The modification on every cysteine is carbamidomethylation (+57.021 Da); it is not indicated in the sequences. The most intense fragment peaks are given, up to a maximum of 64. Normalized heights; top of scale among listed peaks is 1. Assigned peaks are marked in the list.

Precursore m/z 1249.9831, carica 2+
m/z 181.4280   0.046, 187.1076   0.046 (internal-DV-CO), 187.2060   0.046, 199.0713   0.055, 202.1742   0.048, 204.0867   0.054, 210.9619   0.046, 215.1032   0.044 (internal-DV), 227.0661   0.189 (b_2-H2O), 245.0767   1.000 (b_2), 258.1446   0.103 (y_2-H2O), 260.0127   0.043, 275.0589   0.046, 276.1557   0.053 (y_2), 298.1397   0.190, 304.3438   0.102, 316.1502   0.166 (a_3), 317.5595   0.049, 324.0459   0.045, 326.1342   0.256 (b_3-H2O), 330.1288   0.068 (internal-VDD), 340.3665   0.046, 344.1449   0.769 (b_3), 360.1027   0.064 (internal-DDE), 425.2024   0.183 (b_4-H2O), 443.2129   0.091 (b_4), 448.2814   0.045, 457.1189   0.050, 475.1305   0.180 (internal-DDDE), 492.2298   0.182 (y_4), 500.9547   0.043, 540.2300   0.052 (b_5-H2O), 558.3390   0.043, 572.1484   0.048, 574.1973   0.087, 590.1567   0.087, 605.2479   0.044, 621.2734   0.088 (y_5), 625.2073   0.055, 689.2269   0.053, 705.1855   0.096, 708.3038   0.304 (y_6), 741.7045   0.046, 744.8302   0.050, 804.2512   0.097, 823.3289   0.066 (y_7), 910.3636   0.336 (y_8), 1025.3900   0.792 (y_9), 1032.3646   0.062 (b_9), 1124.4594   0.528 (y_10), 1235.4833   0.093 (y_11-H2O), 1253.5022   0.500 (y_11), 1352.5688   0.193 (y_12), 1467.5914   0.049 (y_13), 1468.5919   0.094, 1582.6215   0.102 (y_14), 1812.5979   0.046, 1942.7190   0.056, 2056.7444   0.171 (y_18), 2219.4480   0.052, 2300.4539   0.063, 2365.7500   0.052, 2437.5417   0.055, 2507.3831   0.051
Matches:
1. EDVVDDDEDDVEVDSDSESEEK 99%
Modifications: none
Elemental formula: C97H147N23O54
Error: +2.1 ppm
Share of listed intensity explained: 76%
Bond coverage: 15 of 21
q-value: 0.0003
Peptide ends: one end was not made by the enzyme

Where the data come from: Digest: trypsin. Acquired on Q Exactive.